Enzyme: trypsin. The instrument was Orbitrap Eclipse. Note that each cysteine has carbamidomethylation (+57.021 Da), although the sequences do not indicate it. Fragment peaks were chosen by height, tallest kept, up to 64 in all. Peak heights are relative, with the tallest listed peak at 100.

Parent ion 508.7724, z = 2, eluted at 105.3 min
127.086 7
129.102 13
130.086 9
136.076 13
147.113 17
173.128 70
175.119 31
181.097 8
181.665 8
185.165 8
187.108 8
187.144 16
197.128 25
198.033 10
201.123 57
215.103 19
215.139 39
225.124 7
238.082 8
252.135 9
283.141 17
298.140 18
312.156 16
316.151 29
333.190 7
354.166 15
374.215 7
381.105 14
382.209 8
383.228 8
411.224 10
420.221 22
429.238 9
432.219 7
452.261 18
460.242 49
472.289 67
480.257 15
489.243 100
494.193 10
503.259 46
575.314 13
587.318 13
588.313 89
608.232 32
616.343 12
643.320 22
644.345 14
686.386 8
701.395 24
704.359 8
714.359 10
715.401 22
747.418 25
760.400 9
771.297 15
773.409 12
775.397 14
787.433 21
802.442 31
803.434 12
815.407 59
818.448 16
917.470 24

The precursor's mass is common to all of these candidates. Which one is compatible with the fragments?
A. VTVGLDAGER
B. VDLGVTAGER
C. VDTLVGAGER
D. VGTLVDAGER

VDTLVGAGER, candidate C. Per candidate, the matched b and y ions number 4 for A, 5 for B, 10 for C and 3 for D.

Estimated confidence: confident, 99%
Explained peaks: 175.119 -> y(1); 432.219 -> y(4); 489.243 -> y(5); 588.313 -> y(6); 701.395 -> y(7); 802.442 -> y(8); 917.470 -> y(9); 215.103 -> b(2); 316.151 -> b(3); 429.238 -> b(4); 298.140 -> b(3)-H2O; 411.224 -> b(4)-H2O; 187.108 -> a(2)
Probable co-eluting peptide: DITVDPVTR/2 at m/z 508.27, with 472.289 -> y(4); 587.318 -> y(5); 686.386 -> y(6); 787.433 -> y(7)